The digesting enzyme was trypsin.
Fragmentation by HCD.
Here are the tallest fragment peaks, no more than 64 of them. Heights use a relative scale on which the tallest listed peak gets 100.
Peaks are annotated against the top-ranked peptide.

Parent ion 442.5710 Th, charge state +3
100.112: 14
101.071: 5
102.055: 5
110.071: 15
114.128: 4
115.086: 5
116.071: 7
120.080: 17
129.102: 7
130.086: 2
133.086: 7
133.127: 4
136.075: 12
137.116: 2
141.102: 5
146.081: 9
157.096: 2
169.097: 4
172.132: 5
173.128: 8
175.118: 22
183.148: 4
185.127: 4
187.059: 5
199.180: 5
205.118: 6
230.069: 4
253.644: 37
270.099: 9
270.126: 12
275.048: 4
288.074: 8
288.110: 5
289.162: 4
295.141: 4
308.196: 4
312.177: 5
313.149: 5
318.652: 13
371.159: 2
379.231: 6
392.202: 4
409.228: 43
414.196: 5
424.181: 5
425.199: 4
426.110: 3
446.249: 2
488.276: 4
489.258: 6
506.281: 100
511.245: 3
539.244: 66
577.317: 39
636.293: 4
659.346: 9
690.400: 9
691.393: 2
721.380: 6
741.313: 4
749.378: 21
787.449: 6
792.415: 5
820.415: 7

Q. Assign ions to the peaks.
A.
175.118: y1 +R
312.177: y2 +H
409.228: y3 +P
205.118: y3++
506.281: y4 +P
253.644: y4++
577.317: y5 +A
289.162: y5++
690.400: y6 +L
787.449: y7 +P
313.149: b3 +PSQ
539.244: b5 +EP
636.293: b6 +P
749.378: b7 +L
820.415: b8 +A
392.202: y3-NH3
489.258: y4-NH3
295.141: b3-H2O
424.181: b4-H2O
157.096: a2
511.245: a5
721.380: a7
792.415: a8
141.102: internal AP-CO
169.097: internal AP
185.127: internal LA
308.196: internal PPL
379.231: internal PPLA
101.071: imm Q
102.055: imm E
110.071: imm H

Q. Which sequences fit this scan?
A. PSQEPPLAPPHR
Probability correct: 0.99

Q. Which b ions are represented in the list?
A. b3, b5, b6, b7 and b8.